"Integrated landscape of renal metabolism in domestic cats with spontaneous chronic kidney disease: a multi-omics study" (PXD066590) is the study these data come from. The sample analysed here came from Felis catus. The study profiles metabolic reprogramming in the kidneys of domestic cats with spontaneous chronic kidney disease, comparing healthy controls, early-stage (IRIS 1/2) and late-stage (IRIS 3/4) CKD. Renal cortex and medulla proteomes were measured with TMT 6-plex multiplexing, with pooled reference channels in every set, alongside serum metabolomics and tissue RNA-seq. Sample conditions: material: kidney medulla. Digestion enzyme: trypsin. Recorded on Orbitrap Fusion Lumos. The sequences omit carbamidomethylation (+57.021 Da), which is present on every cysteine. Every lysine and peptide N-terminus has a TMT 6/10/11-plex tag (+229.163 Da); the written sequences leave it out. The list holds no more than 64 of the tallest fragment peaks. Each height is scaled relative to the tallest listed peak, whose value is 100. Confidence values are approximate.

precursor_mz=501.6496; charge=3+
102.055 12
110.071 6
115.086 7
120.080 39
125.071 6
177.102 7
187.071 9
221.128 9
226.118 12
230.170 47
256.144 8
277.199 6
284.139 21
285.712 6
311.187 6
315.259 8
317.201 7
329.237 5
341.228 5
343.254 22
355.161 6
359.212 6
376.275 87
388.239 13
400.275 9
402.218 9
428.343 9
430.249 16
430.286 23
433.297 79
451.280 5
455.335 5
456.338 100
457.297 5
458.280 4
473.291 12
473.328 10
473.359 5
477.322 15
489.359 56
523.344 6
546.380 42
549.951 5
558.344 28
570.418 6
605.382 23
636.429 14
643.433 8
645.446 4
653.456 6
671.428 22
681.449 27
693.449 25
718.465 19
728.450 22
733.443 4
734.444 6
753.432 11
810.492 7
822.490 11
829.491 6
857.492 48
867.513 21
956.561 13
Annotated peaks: y1 +K (376.275), y2 +L (489.359), y3 +F (636.429), y4 +G (693.449), y5 +E (822.490), b1 +L (343.254), b2 +L (456.338), b4 +PQ (681.449), b5 +E (810.492), b6 +G (867.513), a1 (315.259), a2 (428.343), a4 (653.456), int PQE (355.161), Imm-E (102.055), Imm-F (120.080), intact tag (230.170)
Rank 1: LLPQEGFLK, very high
PTMs: only the fixed ones | Mass error: -0.3 ppm | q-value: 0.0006 | Protein's organism: Felis catus | Order taken from the database: P3-Q4